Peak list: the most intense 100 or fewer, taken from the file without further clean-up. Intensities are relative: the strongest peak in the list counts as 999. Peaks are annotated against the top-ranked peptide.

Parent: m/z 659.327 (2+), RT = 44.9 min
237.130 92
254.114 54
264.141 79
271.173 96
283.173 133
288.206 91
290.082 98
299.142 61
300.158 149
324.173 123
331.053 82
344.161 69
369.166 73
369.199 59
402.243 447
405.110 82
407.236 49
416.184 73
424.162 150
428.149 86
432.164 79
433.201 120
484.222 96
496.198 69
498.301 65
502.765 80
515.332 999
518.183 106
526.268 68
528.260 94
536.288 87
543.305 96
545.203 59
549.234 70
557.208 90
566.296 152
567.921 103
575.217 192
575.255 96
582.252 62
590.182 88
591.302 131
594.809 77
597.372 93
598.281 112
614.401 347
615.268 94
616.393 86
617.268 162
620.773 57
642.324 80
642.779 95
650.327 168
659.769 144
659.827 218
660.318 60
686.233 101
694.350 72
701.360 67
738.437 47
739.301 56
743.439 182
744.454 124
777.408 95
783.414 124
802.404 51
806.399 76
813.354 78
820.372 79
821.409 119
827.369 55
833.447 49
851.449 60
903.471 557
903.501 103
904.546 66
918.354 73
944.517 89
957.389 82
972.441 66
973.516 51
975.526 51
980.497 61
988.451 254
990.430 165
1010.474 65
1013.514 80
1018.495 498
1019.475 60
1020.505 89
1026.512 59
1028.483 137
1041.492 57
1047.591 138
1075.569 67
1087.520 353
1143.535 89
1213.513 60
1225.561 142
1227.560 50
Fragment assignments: 288.206 (y2), 402.243 (y3), 515.332 (y4), 614.401 (y5), 743.439 (y6), 903.471 (y7), 1018.495 (y8), 566.296 (y9 2+), 594.809 (y10 2+), 300.158 (b3), 575.217 (b5), 1143.535 (b10), 271.173 (y2-NH3), 498.301 (y4-NH3), 597.372 (y5-NH3), 557.208 (b5-H2O), 686.233 (b6-H2O), 650.327 (parent-H2O 2+), 405.110 (int(DC[Carbamidomethyl]E))
Assignment: EGIDC[Carbamidomethyl]EVINLR
Estimated probability: 99%
Modifications: carbamidomethylation on C5 | Molecular formula: C54H92N16O20S | Monoisotopic mass: 1316.6395 Da | Bond coverage: 10 of 10 | Source protein: Pyruvate dehydrogenase E1 component subunit beta (CHLRE_16g677026v5, A8JBC6) | Species: Chlamydomonas reinhardtii | Neutral mass: 1316.639 Da | Order not shown by the fragments: none

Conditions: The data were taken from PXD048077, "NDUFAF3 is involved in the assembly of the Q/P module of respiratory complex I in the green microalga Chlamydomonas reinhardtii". The material is from Chlamydomonas reinhardtii. Sample conditions: material: purified mitochondria; extract: immunoprecipitation eluate. Digested with trypsin. Instrument for these spectra: Q Exactive.